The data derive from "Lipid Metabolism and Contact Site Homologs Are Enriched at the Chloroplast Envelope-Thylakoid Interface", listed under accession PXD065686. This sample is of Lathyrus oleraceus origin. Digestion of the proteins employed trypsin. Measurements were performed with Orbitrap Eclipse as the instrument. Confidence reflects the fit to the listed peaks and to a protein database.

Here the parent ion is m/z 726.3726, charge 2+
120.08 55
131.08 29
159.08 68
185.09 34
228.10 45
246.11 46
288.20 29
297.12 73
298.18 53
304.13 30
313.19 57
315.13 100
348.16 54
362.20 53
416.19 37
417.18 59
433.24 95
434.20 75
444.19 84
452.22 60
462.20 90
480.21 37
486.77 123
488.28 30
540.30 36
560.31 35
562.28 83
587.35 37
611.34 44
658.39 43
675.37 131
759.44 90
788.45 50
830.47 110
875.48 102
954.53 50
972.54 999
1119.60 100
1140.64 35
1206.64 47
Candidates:
* TGSSFPSILEASQK | 99%
Chemical formula: C63H102N16O23
Calculated mass: 1450.7304 Da
Precursor mass error: +0.2 ppm
Explained intensity: 75%
Bond coverage: 10 of 13
Precursor neutral mass: 1450.731 Da
Order taken from the database: T1-G2, S12-K14
Explained peaks:
120.08 55 imm(F)
131.08 29 a2
159.08 68 b2
185.09 34 int PS
228.10 45 b3-H2O
246.11 46 b3
288.20 29 ?
297.12 73 ?
298.18 53 int PSI
304.13 30 ?
313.19 57 ?
315.13 100 b4-H2O
348.16 54 ?
362.20 53 y3
416.19 37 ?
417.18 59 ?
433.24 95 y4
434.20 75 ?
444.19 84 ?
452.22 60 a5
462.20 90 b5-H2O
480.21 37 b5
486.77 123 y9^2
488.28 30 ?
540.30 36 int PSILE
560.31 35 y10^2
562.28 83 y5
587.35 37 ?
611.34 44 int PSILEA
658.39 43 ?
675.37 131 y6
759.44 90 ?
788.45 50 y7
830.47 110 ?
875.48 102 y8
954.53 50 y9-H2O
972.54 999 y9
1119.60 100 y10
1140.64 35 ?
1206.64 47 y11
Apparently also in the isolation window: TTITM(ox)DKNDPNVATAVAELR (3+, m/z 726.04): y2 288.20, y4 488.28, y5 587.35, y6 658.39, y7 759.44, y8 830.47, y11 1140.64